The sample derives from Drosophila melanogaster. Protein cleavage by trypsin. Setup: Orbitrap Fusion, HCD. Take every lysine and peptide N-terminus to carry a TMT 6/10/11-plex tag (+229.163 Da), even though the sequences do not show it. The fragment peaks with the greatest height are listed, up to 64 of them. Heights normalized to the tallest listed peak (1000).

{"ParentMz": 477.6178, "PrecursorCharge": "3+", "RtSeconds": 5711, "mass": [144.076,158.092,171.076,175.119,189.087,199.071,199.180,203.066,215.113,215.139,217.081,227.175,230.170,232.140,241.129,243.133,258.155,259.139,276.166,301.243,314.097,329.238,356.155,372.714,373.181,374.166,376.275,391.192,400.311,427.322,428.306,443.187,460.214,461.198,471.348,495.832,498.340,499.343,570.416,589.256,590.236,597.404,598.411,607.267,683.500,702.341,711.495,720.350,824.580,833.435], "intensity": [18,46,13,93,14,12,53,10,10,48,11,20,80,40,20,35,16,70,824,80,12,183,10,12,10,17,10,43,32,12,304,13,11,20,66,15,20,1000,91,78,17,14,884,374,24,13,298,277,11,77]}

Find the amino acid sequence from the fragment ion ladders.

A neutral mass of 1429.832 Da follows from the precursor at m/z 477.6178 with charge 3+.

Reading from the C-terminal end, the y series starts at water plus a proton (19.018):
y1 175.119: +156.101 = R
y2 276.166: +101.047 = T
y3 391.192: +115.026 = D
y5 607.267: +216.075 = perhaps C + L/I, or D + T, or E + S (order unknown)
y6 720.350: +113.083 = L/I
y7 833.435: +113.085 = L/I
From the final y ion to the whole peptide (MH+): 597.40 = a stretch that the mass alone does not identify

From a start of one proton (1.007), the b ions read from the N-terminal end:
b1 329.238: +328.231 = V with the terminal +229.16
b2 428.306: +99.068 = V
b3 499.343: +71.037 = A
b4 598.411: +99.068 = V
b5 711.495: +113.084 = L/I
b6 824.580: +113.085 = L/I

What the steps support is VVAVLL[gap 216.075]DTR; they leave the rest open. Each L may be isoleucine.

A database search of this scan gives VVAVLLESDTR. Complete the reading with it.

216.075: ES, 216.075 by calculation
Peptide mass: 1429.834 Da (calculated).

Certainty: 99%
Annotation: 499.343: b3, 598.411: b4, 276.166: y2, 607.267: y5, 428.306: b2, 711.495: b5, 720.350: y6, 329.238: b1, 175.119: y1, 570.416: a4, 230.170: cleaved tag, 301.243: a1, 589.256: y5-H2O, 833.435: y7, 259.139: y2-NH3, 471.348: a3, 199.180: internal LL-CO, 215.139: internal LE-CO, 158.092: y1-NH3, 391.192: y3, 243.133: internal LE, 400.311: a2, 683.500: a5, 461.198: y4-NH3, 227.175: internal LL, 590.236: y5-NH3, 374.166: y3-NH3, 258.155: y2-H2O, 189.087: internal ES-CO, 702.341: y6-H2O, 199.071: internal ES-H2O, 217.081: internal ES, 460.214: y4-H2O, 824.580: b6, 203.066: internal SD, 373.181: y3-H2O